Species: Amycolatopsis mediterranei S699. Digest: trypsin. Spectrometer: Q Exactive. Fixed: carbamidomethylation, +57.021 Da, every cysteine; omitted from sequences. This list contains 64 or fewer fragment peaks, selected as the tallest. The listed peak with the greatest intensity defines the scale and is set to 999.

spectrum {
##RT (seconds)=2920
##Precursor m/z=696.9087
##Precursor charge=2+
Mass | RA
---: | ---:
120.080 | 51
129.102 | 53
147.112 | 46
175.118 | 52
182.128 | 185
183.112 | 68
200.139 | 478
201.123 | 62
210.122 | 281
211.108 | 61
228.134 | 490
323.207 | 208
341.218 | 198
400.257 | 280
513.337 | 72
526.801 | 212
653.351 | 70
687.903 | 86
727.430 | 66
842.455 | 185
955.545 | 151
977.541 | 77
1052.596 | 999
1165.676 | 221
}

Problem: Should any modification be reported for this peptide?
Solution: No reportable modification.

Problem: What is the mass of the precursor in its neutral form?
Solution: First m/z − 1.00728, then × 2: 1391.803 Da.

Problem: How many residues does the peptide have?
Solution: A total of 13 residues.

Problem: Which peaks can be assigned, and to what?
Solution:
mz,ion
147.112,y1 +K
400.257,y4 +GPV
513.337,y5 +I
727.430,y7 +DV
842.455,y8 +D
955.545,y9 +L
1052.596,y10 +P
526.801,y10²⁺
1165.676,y11 +L
228.134,b2 +QV
341.218,b3 +L
129.102,y1-H2O
210.122,b2-H2O
211.108,b2-NH3
323.207,b3-H2O
200.139,a2
687.903,p-H2O²⁺
653.351,int PLDDVI

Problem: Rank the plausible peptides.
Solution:
* QVLPLDDVIGPVK [very high]

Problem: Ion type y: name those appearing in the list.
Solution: y1, y4, y5, y7, y8, y9, y10 and y11.

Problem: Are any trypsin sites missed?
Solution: None present.